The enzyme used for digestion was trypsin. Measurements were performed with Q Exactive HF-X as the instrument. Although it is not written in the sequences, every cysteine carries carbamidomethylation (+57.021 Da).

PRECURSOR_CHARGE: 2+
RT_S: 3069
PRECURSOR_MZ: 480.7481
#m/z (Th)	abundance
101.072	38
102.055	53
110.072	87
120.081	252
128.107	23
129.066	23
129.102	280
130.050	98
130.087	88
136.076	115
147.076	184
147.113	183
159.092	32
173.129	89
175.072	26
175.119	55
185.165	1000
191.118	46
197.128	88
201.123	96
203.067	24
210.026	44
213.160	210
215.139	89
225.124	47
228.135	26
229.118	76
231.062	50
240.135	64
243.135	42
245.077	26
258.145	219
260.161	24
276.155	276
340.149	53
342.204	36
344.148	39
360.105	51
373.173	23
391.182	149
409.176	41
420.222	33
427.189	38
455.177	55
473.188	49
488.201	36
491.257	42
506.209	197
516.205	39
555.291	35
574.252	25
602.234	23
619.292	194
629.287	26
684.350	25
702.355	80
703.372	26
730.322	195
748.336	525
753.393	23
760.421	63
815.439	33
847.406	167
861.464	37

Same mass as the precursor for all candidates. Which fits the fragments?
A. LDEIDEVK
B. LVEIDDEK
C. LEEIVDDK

B

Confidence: confident, 99%
Fragment ions: y_1 147.113, y_2 276.155, y_3 391.182, y_4 506.209, y_5 619.292, y_6 748.336, y_7 847.406, b_2 213.160, b_3 342.204, y_1-18 129.102, y_1-17 130.087, y_2-18 258.145, y_3-18 373.173, y_4-18 488.201, y_6-18 730.322, a_2 185.165, int VE-28 201.123, int DD-28 203.067, int EI-28 215.139, int EI-18 225.124, int VE 229.118, int DD 231.062, int EI 243.135, int DE 245.077, int IDD 344.148, int DDE 360.105, int EIDD 473.188, imm(E) 102.055